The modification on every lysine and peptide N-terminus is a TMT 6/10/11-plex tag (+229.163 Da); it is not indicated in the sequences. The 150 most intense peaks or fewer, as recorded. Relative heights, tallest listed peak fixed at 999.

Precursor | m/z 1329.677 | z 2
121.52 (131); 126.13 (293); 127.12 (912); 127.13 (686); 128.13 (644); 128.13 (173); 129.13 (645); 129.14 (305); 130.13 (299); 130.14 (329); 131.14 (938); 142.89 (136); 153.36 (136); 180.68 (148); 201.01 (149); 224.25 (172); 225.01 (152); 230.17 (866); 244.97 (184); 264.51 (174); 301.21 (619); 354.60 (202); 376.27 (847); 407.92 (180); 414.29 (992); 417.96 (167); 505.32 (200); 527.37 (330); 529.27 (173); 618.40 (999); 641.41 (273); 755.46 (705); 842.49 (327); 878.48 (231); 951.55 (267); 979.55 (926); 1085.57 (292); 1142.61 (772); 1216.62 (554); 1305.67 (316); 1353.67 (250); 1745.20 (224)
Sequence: ALLNNSHYYHMAHSGDLEK, 0.99
Monoisotopic mass: 2657.3426 Da
Share of listed intensity explained: 85%
Cleavages seen: 14 of 18
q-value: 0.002
Order taken from the database: A12-D16
Peaks accounted for:
* 126.13 = reporter ion
* 127.12 = reporter ion
* 127.13 = reporter ion
* 128.13 = reporter ion
* 128.13 = reporter ion
* 129.13 = reporter ion
* 129.14 = reporter ion
* 130.13 = reporter ion
* 130.14 = reporter ion
* 131.14 = reporter ion
* 230.17 = cleaved tag
* 301.21 = b1+
* 376.27 = y1+
* 414.29 = b2+
* 505.32 = y2+
* 527.37 = b3+
* 618.40 = y3+
* 641.41 = b4+
* 755.46 = b5+
* 842.49 = b6+
* 951.55 = a7+
* 979.55 = b7+
* 1085.57 = y8+
* 1142.61 = b8+
* 1216.62 = y9+
* 1305.67 = b9+
* 1353.67 = y10+

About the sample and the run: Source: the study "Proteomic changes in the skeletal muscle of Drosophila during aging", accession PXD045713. Organism of origin: Drosophila melanogaster. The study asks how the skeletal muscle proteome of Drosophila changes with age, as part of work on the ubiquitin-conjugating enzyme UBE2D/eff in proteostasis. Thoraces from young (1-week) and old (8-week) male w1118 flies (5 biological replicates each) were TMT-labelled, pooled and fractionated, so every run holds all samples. The sample: run type: fraction series; strain: w1118; material: thorax (skeletal muscle), male; mixed conditions: age 1 week and 8 weeks; fraction: 2. The proteins had been digested by trypsin. Fragmentation: HCD; instrument: Orbitrap Fusion.